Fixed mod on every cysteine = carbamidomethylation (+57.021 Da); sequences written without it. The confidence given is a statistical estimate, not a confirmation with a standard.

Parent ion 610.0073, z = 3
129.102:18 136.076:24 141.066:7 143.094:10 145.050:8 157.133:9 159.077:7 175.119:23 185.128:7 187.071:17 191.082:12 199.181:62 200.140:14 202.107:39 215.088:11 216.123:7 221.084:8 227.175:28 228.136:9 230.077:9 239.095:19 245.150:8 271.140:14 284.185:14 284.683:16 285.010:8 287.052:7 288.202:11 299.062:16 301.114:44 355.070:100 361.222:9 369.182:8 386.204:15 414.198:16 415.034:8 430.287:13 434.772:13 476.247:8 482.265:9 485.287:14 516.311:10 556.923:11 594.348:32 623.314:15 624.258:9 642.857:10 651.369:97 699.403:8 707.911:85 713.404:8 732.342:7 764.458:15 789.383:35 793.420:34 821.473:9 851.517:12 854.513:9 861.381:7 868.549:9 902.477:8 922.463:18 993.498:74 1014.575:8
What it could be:
- ADNLINGVYPIIDRVR, firm
Modified residues: none; Formula: C81H134N24O24; Theoretical neutral mass: 1827.0003 Da; Precursor mass error: -0.1 ppm; Explained intensity: 39%; Backbone bonds with an ion: 8 of 15; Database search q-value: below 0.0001; From protein: Uncharacterized protein (Esi_0012_0107, D8LDI8); Protein positions: 82-97; Measured neutral mass: 1827.000 Da; Order not shown by the fragments: A1-D2, G7-Y9, P10-D13, R14-V15
Explained peaks:
* 651.369 = y11^2
* 707.911 = y12^2
* 301.114 = b3
* 594.348 = y10^2
* 136.076 = imm Y
* 175.119 = y1
* 187.071 = b2
* 414.198 = b4
* 386.204 = a4
* 764.458 = y13^2
* 623.314 = b6-H2O
* 271.140 = internal-NGV
* 430.287 = y3
* 434.772 = y7^2
* 851.517 = y7-NH3
* 642.857 = y11-NH3^2
* 821.473 = y14^2
* 699.403 = y12-NH3^2
* 1014.575 = y8-NH3
* 159.077 = a2

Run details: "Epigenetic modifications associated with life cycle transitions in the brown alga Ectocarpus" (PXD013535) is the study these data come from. The sample material stems from Ectocarpus siliculosus. Experimental condition: strain: Ec32; material: histones from isolated nuclei; extract: acid-extracted histones, SDS-PAGE gel band, protease digest. Digestion: trypsin. Instrument used: Q Exactive HF-X. Fragmentation used: HCD.